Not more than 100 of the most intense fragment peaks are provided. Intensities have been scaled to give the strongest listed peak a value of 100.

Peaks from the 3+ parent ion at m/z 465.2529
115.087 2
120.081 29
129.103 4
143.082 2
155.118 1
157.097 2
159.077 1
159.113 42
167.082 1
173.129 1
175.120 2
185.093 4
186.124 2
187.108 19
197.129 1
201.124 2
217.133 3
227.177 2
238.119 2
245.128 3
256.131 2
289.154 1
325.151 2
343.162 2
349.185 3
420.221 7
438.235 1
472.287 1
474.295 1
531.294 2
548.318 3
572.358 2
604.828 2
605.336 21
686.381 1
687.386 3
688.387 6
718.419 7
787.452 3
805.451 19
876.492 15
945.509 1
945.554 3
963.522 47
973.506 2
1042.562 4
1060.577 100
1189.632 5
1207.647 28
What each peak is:
ion	m/z
imm(F)	120.08
int PS-CO	157.10
int SA	159.08
a2	159.11
int PS-H2O	167.08
int SL-CO	173.13
y1	175.12
int PS	185.09
int GK	186.12
b2	187.11
int SL	201.12
int PSA-H2O	238.12
y2-NH3	245.13
int PSA	256.13
int PSAS	343.16
y3	349.19
y4	420.22
y5-NH3	531.29
y5	548.32
y6	605.34
y7	718.42
y8-H2O	787.45
y8	805.45
y9	876.49
y10-H2O	945.51
y10	963.52
y11-H2O	1042.56
y11	1060.58
y12-H2O	1189.63
y12	1207.65
Matches:
1. SVFPSASLGKASSR (0.99)
Chemical formula: C60H100N18O20
Calculated mass: 1392.7361 Da
Error: +0.5 ppm
Bond coverage: 11 of 13
Organism: Homo sapiens
Stretches of unproven order: S1-V2

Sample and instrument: In terms of species, the sample is from Homo sapiens. Experimental condition: extract: MHC class I immunoprecipitated peptides. Protease: none. MS instrument: orbitrap.